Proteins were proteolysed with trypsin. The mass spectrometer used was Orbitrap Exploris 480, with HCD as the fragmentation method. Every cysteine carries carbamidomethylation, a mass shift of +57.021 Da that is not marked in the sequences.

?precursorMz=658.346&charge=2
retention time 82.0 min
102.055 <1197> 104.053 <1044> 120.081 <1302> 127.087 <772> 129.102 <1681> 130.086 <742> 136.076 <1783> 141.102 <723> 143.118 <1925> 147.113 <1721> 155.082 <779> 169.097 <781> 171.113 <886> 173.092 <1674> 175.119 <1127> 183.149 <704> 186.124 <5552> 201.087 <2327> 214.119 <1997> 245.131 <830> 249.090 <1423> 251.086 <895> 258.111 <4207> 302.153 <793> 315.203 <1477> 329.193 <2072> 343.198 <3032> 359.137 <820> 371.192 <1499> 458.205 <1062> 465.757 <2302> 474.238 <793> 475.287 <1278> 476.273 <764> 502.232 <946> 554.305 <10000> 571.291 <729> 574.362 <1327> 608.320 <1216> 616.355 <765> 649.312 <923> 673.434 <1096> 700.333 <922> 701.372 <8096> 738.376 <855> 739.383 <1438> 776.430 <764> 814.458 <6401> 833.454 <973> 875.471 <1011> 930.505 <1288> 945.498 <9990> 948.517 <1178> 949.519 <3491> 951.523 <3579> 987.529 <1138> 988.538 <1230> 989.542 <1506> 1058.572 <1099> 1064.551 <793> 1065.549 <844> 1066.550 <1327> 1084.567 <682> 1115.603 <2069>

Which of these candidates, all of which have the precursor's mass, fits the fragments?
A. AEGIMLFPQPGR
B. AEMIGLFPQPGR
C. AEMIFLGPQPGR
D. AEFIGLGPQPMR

Answer: A
Per candidate, the matched b and y ions number 12 for A, 9 for B, 6 for C and 3 for D.

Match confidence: 99%
Assigned peaks: y5 = 554.31; y8 = 945.50; y6 = 701.37; y7 = 814.46; b3 = 258.11; a4 = 343.20; b2 = 201.09; y3 = 329.19; y10 = 1115.60; int GI-CO = 143.12; a2 = 173.09; b4 = 371.19; immonium F = 120.08; immonium E = 102.06; y1 = 175.12; y9 = 1058.57; immonium M = 104.05; b5 = 502.23; int GI = 171.11; int IM = 245.13; int GIM = 302.15; a5 = 474.24; int PG = 155.08; int PG-CO = 127.09
Likely also present: NVPCTVIEAGPCVVTQVK/3 at m/z 657.67, with y1 = 147.11; b2 = 214.12; y4 = 475.29; y7 = 833.45; y8 = 930.51; y9 = 987.53